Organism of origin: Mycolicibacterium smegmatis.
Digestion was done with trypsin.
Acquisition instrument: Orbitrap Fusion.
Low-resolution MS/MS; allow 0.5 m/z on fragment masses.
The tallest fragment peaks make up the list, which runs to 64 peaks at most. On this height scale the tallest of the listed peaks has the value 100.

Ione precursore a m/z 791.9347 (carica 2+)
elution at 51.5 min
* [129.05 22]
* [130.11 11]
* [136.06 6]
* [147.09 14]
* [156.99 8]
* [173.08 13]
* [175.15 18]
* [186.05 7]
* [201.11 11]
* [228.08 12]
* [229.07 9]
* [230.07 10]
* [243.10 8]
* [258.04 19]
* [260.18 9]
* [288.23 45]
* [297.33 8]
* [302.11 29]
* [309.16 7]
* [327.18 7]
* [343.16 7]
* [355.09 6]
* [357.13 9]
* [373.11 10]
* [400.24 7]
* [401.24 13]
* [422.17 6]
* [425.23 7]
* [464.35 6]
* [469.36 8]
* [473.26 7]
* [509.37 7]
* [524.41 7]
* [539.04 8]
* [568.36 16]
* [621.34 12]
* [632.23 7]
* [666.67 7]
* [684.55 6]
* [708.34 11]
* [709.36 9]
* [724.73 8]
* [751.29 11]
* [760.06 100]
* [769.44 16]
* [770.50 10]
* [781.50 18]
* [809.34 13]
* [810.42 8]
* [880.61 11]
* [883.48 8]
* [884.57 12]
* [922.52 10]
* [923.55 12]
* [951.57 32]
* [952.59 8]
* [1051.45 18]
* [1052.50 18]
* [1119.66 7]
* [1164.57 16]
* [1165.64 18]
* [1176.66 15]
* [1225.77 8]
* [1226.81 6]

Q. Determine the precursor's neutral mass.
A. A neutral mass of 1581.855 Da follows from (m/z − 1.00728) × 2.

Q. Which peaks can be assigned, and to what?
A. 147.09: y1 +K, 260.18: y2 +L, 464.35: y4 +GM[Oxidation], 632.23: y6 +PA, 327.18: b3 +RGL, 781.50: b7, 880.61: b8 +V, 951.57: b9 +A, 1119.66: b11 +PA, 1176.66: b12 +G, 309.16: b3-H2O, 186.05: a2, 509.37: a5, 923.55: a9, 129.05: a1 or y1-H2O, 952.59: b9 isotope

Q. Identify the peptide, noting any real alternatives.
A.
1. RGLPIEDVAPAGM[Oxidation]LK: almost certain

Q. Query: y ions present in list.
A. y1, y2, y4 and y6.

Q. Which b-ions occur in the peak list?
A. b3, b7, b8, b9, b11 and b12.